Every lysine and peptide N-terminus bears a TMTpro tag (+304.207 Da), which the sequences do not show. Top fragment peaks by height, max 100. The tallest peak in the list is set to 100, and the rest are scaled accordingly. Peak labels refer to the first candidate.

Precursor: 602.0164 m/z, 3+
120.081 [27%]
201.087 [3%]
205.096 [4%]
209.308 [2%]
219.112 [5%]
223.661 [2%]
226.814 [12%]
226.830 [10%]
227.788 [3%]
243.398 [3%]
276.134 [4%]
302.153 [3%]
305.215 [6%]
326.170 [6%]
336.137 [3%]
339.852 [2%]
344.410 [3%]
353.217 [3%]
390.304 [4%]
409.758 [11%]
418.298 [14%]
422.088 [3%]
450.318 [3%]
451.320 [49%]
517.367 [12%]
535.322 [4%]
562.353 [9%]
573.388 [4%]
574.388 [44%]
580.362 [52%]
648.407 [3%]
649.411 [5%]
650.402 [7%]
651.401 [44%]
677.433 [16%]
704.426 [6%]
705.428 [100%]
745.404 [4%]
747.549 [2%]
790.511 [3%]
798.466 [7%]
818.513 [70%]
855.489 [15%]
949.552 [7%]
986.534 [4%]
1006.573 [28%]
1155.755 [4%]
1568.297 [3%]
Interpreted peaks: y1 +K 451.320, y2 +E 580.362, y3 +A 651.401, y4 +F 798.466, y5 +G 855.489, y6 +M 986.534, b1 +L 418.298, b2 +V 517.367, b3 +G 574.388, b4 +M 705.428, b5 +L 818.513, b6 +M 949.552, b7 +G 1006.573, y2-H2O 562.353, a1 390.304, a4 677.433, internal AE 201.087, internal GF 205.096, internal FA 219.112, internal GFA 276.134, internal GML 302.153, internal MGF 336.137, Imm-F 120.081, cleaved tag 305.215
Proposed peptide: LVGMLMGFAEK - 99%
Error: -0.6 ppm; Organism: Bdellovibrio bacteriovorus; Order not fixed by the main ion series: none

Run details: Organism(s): Bdellovibrio bacteriovorus HD100. Peptides were produced with trypsin as the protease. What were the spectra measured on? Orbitrap Fusion Lumos.